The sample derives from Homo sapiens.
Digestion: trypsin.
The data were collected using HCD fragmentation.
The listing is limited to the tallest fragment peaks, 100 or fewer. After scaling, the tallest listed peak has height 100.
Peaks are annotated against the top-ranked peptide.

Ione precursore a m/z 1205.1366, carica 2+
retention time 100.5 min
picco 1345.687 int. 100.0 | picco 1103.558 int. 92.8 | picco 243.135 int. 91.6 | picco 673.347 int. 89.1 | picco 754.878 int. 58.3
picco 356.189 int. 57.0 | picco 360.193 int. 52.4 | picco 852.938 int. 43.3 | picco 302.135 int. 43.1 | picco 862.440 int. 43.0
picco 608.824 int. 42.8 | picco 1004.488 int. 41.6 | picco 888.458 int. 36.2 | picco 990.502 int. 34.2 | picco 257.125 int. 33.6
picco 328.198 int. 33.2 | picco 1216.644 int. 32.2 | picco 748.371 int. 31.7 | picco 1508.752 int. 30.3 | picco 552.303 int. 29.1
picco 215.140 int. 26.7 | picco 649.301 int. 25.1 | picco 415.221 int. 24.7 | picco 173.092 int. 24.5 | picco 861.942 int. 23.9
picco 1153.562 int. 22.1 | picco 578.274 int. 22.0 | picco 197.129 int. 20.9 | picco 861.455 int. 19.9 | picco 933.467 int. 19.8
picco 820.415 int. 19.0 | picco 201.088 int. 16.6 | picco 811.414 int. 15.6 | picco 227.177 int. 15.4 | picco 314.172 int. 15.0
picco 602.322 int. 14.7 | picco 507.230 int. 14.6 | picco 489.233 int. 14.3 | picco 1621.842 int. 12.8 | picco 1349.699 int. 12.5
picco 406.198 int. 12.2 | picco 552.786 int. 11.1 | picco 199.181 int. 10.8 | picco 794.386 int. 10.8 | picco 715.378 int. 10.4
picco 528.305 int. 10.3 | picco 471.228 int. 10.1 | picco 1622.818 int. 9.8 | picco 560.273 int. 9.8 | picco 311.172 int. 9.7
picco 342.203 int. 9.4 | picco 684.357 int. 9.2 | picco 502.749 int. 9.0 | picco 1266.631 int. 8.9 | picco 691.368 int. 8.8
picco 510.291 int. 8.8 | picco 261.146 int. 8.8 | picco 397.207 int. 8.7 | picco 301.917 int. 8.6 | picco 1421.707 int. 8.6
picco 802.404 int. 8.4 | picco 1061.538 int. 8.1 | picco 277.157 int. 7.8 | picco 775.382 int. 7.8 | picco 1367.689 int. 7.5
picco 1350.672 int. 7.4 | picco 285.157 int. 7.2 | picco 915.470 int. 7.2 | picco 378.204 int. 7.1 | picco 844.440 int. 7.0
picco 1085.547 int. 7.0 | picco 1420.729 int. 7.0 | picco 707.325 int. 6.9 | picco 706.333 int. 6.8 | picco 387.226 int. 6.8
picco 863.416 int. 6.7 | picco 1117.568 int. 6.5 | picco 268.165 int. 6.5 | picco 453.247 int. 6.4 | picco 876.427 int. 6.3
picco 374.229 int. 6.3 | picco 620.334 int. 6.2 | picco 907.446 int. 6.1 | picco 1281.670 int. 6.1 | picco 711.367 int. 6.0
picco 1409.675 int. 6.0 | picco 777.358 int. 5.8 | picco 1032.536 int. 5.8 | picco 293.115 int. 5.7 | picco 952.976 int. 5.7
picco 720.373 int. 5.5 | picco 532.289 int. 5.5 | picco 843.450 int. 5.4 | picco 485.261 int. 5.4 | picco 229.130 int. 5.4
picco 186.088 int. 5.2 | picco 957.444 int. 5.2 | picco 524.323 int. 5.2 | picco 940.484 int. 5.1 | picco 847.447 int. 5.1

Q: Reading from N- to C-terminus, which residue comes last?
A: Leucine or isoleucine, L/I.

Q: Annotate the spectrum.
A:
261.146,y2
374.229,y3
285.157,b4
356.189,b5
453.247,b6
715.378,b8
1004.488,b11
1103.558,b12
1216.644,b13
1345.687,b14
1508.752,b15
1621.842,b16
243.135,y2-H2O
1085.547,b12-H2O
328.198,a5
186.088,int(GAG)
257.125,int(GAGA)
268.165,int(APV)
302.135,int(TAE)
314.172,int(AEI)
342.203,int(VLE)
360.193,int(PVY)
378.204,int(YLT)
406.198,int(LEY)
415.221,int(LTAE)
485.261,int(EILE)
507.230,int(PVYM[Oxidation])
649.301,int(PVYM[Oxidation]AA)

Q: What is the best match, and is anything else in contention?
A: VGAGAPVYM[Oxidation]AAVLEYLTAEILEL - 0.99

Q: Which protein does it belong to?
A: Histone H2A type 2-A (H2AC18, Q6FI13), residues 44 to 66 (shared; other genes: 1).

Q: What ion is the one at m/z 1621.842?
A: That peak, m/z 1621.842, is b16: the first 16 residues (VGAGAPVYMAAVLEYL), charge 1+.

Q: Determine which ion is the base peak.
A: m/z 1345.687 = b14; the first 14 residues (VGAGAPVYMAAVLE), charge 1+.

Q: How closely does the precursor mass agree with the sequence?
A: Calculated m/z 1205.1347 implies an error of +1.6 ppm.